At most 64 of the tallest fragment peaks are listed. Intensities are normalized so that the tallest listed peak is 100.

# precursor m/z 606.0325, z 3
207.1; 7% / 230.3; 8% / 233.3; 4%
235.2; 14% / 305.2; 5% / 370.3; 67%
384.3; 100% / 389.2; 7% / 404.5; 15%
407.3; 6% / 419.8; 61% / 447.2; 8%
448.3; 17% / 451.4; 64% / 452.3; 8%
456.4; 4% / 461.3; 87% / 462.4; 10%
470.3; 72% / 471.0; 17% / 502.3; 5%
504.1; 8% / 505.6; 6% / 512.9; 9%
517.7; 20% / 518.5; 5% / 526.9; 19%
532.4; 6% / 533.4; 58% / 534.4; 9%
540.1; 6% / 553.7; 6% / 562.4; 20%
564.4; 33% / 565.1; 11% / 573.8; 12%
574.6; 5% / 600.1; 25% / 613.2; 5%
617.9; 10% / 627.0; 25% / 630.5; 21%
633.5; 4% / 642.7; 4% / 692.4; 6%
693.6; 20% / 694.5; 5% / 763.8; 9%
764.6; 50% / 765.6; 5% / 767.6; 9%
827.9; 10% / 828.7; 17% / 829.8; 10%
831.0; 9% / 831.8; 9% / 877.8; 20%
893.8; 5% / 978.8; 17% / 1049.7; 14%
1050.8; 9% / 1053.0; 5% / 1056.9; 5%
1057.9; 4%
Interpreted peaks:
| m/z | ion |
|---|---|
| 384.3 | b(4)++ |
| 404.5 | b(1)+ |
| 419.8 | b(5)++ |
| 451.4 | y(1)+ |
| 452.3 | y(1)+ 13C |
| 461.3 | b(6)-H2O++ |
| 470.3 | b(6)++ |
| 526.9 | b(7)++ |
| 533.4 | b(2)+ |
| 534.4 | b(2)+ 13C |
| 562.4 | b(8)++ |
| 564.4 | y(2)+ |
| 600.1 | prec-H2O+++ |
| 617.9 | b(9)-H2O++ |
| 627.0 | b(9)++ |
| 630.5 | b(3)+ |
| 633.5 | y(9)-H2O++ |
| 642.7 | y(9)++ |
| 693.6 | y(3)+ |
| 694.5 | y(3)+ 13C |
| 764.6 | y(4)+ |
| 765.6 | y(4)+ 13C |
| 767.6 | b(4)+ |
| 877.8 | y(5)+ |
| 978.8 | y(6)+ |
| 1049.7 | y(7)+ |
| 1050.8 | y(7)+ 13C |
Likeliest peptide: (+304.21)-VEPHATIAEIK(+304.21) - near certain, 99%
Modified residues: a TMTpro tag on the N-terminus and a TMTpro tag on K11 | Calculated mass: 1815.0751 Da | Precursor mass error: +0.3 ppm | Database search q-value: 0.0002 | Organism: Homo sapiens | Observed mass: 1815.076 Da | Order taken from the database: none

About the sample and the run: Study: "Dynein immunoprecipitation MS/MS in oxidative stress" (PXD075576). Sampled organism(s): Homo sapiens. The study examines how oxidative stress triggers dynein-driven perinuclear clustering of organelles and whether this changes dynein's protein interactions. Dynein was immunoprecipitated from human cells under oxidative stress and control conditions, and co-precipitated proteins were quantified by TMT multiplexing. Protein cleavage by trypsin. The fragmentation method was HCD, and the measurements were made on Orbitrap Eclipse. Fragment masses are of low resolution, good to about 0.5 m/z.